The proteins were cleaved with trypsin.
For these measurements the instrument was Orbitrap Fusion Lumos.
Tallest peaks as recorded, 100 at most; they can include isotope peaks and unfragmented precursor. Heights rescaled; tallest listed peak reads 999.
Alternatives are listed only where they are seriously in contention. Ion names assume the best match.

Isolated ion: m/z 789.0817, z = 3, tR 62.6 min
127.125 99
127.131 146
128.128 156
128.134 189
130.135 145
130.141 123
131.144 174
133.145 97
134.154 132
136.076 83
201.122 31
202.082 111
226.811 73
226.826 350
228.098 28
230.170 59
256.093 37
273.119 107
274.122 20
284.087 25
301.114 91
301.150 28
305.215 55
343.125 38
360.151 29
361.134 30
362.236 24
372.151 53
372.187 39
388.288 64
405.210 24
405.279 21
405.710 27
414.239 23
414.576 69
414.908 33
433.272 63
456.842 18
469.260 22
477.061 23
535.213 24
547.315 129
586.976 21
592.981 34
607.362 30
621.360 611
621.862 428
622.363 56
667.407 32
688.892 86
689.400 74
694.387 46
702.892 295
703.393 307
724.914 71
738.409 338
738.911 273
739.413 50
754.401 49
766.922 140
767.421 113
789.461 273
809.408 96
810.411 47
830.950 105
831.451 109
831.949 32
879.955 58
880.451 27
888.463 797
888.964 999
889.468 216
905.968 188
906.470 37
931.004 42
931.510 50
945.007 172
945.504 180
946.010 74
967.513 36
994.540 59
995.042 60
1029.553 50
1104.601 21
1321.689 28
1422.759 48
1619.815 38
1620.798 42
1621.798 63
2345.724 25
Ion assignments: 127.125 reporter ion | 127.131 reporter ion | 128.128 reporter ion | 128.134 reporter ion | 130.135 reporter ion | 130.141 reporter ion | 131.144 reporter ion | 133.145 reporter ion | 134.154 reporter ion | 136.076 imm Y | 202.082 int(SN) | 273.119 y3-H2O | 274.122 y3-H2O isotope | 301.114 int(GQD) | 301.150 int(VSN) | 305.215 tag ion | 360.151 y4-H2O | 361.134 y4-NH3 | 362.236 b1 | 372.151 int(AGQD) | 372.187 int(VSNA) | 405.279 a2 | 433.272 b2 | 547.315 b3 | 621.360 b6++ | 621.862 b6++ isotope | 622.363 b6++ 2nd isotope | 667.407 int(K(tmtpro)YA) | 694.387 b4 | 702.892 b7++ | 703.393 b7++ isotope | 738.409 b8++ | 738.911 b8++ isotope | 739.413 b8++ 2nd isotope | 766.922 b9++ | 767.421 b9++ isotope | 809.408 b5 | 810.411 b5 isotope | 830.950 b10++ | 831.451 b10++ isotope | 831.949 b10++ 2nd isotope | 879.955 b11-NH3++ | 880.451 b11-NH3++ isotope | 888.463 b11++ | 888.964 b11++ isotope | 889.468 b11++ 2nd isotope | 945.007 b12++ | 945.504 b12++ isotope | 946.010 b12++ 2nd isotope | 994.540 b13++ | 995.042 b13++ isotope
Assignment: (tmtpro)-GANFDK(tmtpro)YAGQDIVSNAS - 99%
Elemental formula: C91[13C]14H163N23[15N]4O34 | Theoretical neutral mass: 2364.2207 Da | Explained intensity: 78% | Backbone bonds with an ion: 13 of 16 | Measured neutral mass: 2364.223 Da